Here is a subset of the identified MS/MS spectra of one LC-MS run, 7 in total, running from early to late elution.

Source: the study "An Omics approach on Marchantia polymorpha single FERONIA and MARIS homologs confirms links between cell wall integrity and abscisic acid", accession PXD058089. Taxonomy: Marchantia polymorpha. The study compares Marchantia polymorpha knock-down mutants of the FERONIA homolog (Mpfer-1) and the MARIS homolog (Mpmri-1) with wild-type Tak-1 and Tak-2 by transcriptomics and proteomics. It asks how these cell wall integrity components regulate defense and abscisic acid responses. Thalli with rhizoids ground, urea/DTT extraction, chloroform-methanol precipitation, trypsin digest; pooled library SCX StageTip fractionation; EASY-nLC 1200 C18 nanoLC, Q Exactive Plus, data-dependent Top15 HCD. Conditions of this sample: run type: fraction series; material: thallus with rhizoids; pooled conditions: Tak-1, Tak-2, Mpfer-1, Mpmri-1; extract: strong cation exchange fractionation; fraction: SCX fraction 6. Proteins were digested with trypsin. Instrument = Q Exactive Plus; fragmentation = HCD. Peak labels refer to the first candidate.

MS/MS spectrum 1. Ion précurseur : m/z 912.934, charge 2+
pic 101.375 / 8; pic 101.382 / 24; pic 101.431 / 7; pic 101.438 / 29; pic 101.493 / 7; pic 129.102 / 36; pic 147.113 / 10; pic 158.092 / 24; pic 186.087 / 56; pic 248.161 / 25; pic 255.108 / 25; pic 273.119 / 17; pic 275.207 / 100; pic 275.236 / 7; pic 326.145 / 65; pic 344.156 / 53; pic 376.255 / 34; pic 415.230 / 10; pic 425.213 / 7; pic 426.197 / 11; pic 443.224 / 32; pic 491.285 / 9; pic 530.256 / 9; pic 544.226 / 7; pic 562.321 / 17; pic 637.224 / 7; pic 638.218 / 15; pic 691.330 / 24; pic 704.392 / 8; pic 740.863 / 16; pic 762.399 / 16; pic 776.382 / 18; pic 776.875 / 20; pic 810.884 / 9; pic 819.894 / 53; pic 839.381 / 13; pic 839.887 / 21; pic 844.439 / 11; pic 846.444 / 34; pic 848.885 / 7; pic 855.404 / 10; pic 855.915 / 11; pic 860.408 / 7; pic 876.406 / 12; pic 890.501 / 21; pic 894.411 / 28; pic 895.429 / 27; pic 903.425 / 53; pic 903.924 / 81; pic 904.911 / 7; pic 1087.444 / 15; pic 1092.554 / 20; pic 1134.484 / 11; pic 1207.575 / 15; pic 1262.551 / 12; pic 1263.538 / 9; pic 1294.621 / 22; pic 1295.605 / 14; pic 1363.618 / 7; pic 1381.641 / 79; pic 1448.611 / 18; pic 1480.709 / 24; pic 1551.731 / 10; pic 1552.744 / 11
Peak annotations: y1 147.11; y2 248.16; y3 376.26; y4 491.29; y5 562.32; y7 762.40; y8 890.50; y10 1092.55; y11 1207.58; y12 1294.62; y13 1381.64; y13(2+) 691.33; y14 1480.71; y14(2+) 740.86; y15(2+) 776.38; y16(2+) 819.89; y17(2+) 855.40; b2 186.09; b3 273.12; b4 344.16; b5 443.22; b6 530.26; b13 1262.55; b15 1448.61; b17(2+) 839.38; y1-H2O 129.10; y16-H2O(2+) 810.88; b3-H2O 255.11; b4-H2O 326.15; b5-H2O 425.21; b5-NH3 426.20; a2 158.09; a5 415.23; p-H2O(2+) 903.43; p-NH3(2+) 903.92; b17(2+)+i 839.89
Proposed peptide: NASAVSSDSDKAEADKTK picked at isotope +1
Probability: 99%
Bonds covered: 15 of 17
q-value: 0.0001
Measured neutral mass: 1823.853 Da (M+1 peak)

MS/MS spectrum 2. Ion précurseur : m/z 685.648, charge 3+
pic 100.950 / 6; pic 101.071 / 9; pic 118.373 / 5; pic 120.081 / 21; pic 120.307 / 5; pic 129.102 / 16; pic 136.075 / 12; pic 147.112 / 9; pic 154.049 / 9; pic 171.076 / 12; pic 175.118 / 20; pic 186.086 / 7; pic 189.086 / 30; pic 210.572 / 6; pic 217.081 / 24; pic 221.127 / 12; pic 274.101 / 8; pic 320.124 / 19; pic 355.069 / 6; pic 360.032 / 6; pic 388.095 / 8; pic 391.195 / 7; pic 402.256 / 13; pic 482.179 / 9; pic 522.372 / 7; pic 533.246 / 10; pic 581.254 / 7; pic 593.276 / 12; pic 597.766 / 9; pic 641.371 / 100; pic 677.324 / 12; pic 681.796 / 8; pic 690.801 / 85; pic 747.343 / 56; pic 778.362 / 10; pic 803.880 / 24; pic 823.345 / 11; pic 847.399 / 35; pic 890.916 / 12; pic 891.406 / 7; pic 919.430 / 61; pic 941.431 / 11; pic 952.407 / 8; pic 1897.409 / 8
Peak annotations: y1 175.12; y3 402.26; y10(2+) 533.25; y11(2+) 597.77; y13(2+) 690.80; y14(2+) 747.34; y15(2+) 803.88; y16(2+) 847.40; y17(2+) 890.92; y18(2+) 919.43; b2 217.08; b3 274.10; y13-H2O(2+) 681.80; a2 189.09
Proposed peptide: SEGSSLLGEESSSSAEDARR picked at isotope +1
Probability: 99%
Bonds covered: 10 of 19
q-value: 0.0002
Measured neutral mass: 2053.922 Da (M+1 peak)

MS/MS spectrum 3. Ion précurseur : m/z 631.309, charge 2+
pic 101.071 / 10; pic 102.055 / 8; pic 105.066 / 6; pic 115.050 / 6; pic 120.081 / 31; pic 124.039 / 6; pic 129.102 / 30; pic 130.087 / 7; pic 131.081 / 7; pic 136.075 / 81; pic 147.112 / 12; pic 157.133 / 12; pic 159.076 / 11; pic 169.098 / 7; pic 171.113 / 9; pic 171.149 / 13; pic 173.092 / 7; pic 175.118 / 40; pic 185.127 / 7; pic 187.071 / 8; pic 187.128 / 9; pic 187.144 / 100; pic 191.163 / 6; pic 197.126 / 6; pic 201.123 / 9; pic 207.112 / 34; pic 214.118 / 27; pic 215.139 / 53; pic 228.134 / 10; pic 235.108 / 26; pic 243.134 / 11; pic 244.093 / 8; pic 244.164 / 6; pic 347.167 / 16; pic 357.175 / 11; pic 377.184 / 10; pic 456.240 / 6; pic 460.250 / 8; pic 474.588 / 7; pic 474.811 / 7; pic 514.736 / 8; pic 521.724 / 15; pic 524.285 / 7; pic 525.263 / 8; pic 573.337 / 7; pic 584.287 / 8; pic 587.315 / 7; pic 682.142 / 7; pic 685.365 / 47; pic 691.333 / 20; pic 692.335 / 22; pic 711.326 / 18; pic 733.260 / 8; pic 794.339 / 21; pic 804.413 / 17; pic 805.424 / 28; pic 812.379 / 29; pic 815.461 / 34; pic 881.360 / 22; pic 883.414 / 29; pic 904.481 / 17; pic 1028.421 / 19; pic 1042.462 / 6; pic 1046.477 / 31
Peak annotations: y1 147.11; y5 525.26; y7 711.33; y8 812.38; y9 883.41; y10 1046.48; b2 215.14; y1-H2O 129.10; y1-NH3 130.09; y7-H2O(2+) 347.17; y10-H2O(2+) 514.74; b2-H2O 197.13; a2 187.14; imm. E 102.06; imm. Y 136.08
Proposed peptide: TLYATGESYAGK picked at isotope +1
Probability: 99%
Bonds covered: 6 of 11
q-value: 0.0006
Measured neutral mass: 1260.603 Da (M+1 peak)

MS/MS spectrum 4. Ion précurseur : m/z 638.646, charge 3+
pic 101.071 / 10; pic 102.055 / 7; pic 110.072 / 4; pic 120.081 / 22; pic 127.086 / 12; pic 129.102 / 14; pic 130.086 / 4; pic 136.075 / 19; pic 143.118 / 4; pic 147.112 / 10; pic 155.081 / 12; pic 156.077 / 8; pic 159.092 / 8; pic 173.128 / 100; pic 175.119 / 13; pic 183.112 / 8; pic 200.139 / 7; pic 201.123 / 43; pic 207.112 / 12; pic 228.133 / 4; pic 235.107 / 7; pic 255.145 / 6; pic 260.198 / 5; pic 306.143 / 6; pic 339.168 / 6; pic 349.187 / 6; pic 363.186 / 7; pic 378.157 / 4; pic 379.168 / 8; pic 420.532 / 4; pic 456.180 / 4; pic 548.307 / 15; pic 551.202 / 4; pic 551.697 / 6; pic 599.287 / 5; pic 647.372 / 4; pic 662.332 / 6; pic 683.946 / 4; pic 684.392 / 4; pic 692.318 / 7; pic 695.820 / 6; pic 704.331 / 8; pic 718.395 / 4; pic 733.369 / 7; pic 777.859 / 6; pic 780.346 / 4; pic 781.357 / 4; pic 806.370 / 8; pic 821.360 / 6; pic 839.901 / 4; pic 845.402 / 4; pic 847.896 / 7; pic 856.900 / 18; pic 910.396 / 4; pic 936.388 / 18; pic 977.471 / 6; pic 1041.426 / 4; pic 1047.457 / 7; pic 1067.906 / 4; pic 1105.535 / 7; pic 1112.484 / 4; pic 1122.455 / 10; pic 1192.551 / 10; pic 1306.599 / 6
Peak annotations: y1 147.11; y3 363.19; y5 548.31; y6 647.37; y10 1105.54; y11 1192.55; y12 1306.60; y13(2+) 704.33; y14(2+) 777.86; y15(2+) 806.37; y16(2+) 856.90; b2 201.12; y1-H2O 129.10; y1-NH3 130.09; y13-NH3(2+) 695.82; y16-H2O(2+) 847.90; b2-H2O 183.11; a2 173.13; internal AVG 228.13; internal TGF 306.14; imm. E 102.06; imm. F 120.08
Proposed peptide: TVTGFTNSEEEAVGKTDK picked at isotope +1
Probability: 99%
Bonds covered: 11 of 17
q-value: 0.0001
Measured neutral mass: 1912.916 Da (M+1 peak)

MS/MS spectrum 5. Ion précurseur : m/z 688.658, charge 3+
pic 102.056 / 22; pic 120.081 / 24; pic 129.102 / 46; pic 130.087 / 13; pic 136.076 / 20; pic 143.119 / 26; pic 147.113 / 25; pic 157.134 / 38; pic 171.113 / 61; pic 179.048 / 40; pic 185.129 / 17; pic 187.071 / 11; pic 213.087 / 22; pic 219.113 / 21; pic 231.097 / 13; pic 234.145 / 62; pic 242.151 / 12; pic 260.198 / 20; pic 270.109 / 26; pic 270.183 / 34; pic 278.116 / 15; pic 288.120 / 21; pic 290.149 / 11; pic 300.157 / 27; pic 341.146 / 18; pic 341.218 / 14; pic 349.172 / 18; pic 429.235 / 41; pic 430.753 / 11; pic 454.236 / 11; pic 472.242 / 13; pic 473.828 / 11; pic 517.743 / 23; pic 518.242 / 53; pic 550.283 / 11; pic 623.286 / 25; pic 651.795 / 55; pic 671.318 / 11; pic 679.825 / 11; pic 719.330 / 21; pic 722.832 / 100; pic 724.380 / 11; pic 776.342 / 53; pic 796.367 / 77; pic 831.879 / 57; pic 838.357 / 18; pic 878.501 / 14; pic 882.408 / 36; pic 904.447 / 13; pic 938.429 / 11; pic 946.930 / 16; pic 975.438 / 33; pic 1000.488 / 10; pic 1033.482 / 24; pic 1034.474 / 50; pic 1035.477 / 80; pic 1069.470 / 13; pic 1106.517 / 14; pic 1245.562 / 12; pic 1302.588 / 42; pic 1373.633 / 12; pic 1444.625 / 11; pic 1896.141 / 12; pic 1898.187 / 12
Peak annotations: y1 147.11; y2 234.15; y3 349.17; y7 719.33; y8 776.34; y9 904.45; y10 1033.48; y12 1245.56; y12(2+) 623.29; y13 1302.59; y13(2+) 651.80; y14 1373.63; y15(2+) 722.83; y16(2+) 796.37; y17(2+) 831.88; y18(2+) 882.41; y19(2+) 946.93; y20(2+) 975.44; b2 171.11; b3 300.16; b5 472.24; y1-H2O 129.10; y1-NH3 130.09; y4-NH3(2+) 231.10; b5-H2O 454.24; a2 143.12; internal GE 187.07; internal PD 213.09; internal AF 219.11; internal GPD 270.11; internal GET 288.12; internal AFA 290.15; internal AGPD 341.15; imm. E 102.06; imm. F 120.08
Proposed peptide: LGETAFAAGPDEKGPSGEDSK picked at isotope +1
Probability: 99%
Bonds covered: 16 of 20
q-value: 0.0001
Measured neutral mass: 2062.952 Da (M+1 peak)

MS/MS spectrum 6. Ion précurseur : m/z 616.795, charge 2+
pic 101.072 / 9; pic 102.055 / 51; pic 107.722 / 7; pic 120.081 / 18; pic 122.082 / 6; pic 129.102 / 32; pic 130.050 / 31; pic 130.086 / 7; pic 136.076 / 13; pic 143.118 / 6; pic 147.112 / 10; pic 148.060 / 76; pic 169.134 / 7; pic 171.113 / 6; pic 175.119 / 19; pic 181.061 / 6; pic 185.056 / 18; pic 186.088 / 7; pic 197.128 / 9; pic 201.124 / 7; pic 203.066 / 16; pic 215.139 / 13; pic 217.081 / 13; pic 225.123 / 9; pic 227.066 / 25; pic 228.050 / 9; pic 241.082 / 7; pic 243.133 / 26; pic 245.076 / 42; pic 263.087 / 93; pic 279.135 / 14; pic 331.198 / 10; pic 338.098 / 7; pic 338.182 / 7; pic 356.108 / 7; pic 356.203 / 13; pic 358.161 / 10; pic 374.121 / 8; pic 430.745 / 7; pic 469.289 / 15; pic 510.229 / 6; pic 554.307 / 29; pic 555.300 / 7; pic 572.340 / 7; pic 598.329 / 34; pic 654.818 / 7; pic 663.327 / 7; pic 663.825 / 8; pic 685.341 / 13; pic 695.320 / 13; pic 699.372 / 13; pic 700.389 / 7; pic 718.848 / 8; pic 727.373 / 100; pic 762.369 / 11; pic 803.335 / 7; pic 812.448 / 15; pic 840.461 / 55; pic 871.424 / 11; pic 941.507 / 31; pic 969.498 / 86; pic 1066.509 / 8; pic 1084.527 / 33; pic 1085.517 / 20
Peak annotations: y1 148.06; y2 263.09; b3 356.20; b4 469.29; b5 598.33; b6 727.37; b7 840.46; b8 969.50; b9 1084.53; y1-H2O 130.05; y2-H2O 245.08; y3-H2O 374.12; b9-H2O 1066.51; a8 941.51; internal LE-CO 215.14; internal LE-H2O 225.12; internal LE 243.13; internal LED 358.16; imm. Q 101.07; imm. E 102.06
Proposed peptide: RAQLEELEDE picked at isotope +1
Probability: 99%
Bonds covered: 7 of 9
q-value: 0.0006
Measured neutral mass: 1231.575 Da (M+1 peak)

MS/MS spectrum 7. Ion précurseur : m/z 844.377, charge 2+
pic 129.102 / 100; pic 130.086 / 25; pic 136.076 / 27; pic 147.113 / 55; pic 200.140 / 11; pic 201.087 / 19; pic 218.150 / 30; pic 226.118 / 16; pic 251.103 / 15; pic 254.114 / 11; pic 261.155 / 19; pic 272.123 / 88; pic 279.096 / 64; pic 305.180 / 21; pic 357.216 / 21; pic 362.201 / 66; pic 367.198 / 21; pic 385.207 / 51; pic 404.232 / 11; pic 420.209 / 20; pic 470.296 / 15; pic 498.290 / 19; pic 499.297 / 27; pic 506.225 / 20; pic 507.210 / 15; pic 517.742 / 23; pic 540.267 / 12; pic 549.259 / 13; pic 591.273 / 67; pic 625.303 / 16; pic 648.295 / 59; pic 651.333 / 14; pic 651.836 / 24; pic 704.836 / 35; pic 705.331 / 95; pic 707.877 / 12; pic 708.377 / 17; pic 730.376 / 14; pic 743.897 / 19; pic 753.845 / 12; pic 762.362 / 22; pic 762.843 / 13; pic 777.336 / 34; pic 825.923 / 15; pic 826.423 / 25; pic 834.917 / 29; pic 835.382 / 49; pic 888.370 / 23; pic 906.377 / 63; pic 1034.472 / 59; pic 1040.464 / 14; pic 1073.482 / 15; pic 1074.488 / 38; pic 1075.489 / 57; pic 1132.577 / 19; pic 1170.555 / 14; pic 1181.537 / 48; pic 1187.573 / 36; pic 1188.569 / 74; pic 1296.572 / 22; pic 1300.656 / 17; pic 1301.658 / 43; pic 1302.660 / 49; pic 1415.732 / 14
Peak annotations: y1 147.11; y2 218.15; y3 305.18; y4 362.20; y6 591.27; y7 648.30; y8 777.34; y9 906.38; y10 1034.47; y10(2+) 517.74; y11 1181.54; y12 1296.57; y13(2+) 705.33; y14(2+) 762.84; b2 279.10; b4 507.21; b8 1040.46; y1-H2O 129.10; y1-NH3 130.09; y2-H2O 200.14; y9-H2O 888.37; y14-H2O(2+) 753.85; a2 251.10; imm. Y 136.08
Proposed peptide: YDLN[+0.9840]FKEEGNDGSAK
Probability: 99%
Bonds covered: 13 of 14
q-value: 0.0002
Measured neutral mass: 1686.739 Da